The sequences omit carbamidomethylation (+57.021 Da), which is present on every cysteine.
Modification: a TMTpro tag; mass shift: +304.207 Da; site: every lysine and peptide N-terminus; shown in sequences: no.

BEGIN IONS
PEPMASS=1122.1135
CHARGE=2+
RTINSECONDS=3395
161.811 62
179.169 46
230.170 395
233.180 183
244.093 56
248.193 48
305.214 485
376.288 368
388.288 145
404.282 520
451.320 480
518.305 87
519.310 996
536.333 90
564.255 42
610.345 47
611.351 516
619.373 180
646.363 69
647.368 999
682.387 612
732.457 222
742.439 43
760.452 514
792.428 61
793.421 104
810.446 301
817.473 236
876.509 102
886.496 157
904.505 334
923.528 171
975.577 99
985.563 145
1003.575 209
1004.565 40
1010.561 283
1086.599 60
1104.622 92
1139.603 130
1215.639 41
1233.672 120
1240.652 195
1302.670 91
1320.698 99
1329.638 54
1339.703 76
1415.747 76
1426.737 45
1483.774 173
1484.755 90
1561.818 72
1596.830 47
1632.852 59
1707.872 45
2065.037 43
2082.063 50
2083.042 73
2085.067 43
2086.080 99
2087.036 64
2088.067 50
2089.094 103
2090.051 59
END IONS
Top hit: VN[Deamidated]QIGSVTESLQACK
ID confidence: medium
Other candidates: VN[Deamidated]QIGSVTESIQACK [very low]
Mass alone cannot separate the I and L versions.
Peak labels for the leading candidate: 451.320 y1, 611.351 y2, 682.387 y3, 810.446 y4, 923.528 y5, 1010.561 y6, 1139.603 y7, 1240.652 y8, 1483.774 y11, 404.282 b1, 519.310 b2, 647.368 b3, 760.452 b4, 817.473 b5, 904.505 b6, 1003.575 b7, 1104.622 b8, 1233.672 b9, 1320.698 b10, 793.421 y4-NH3, 742.439 b4-H2O, 886.496 b6-H2O, 985.563 b7-H2O, 376.288 a1, 619.373 a3, 732.457 a4, 876.509 a6, 975.577 a7, 244.093 int. N[Deamidated]Q, 305.214 intact tag

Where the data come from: Sampled organism(s): Homo sapiens. Conditions of this sample: strain: PC3; fraction: 12. Cleaved with trypsin. Tandem mass spectra were obtained on Q Exactive by means of HCD fragmentation.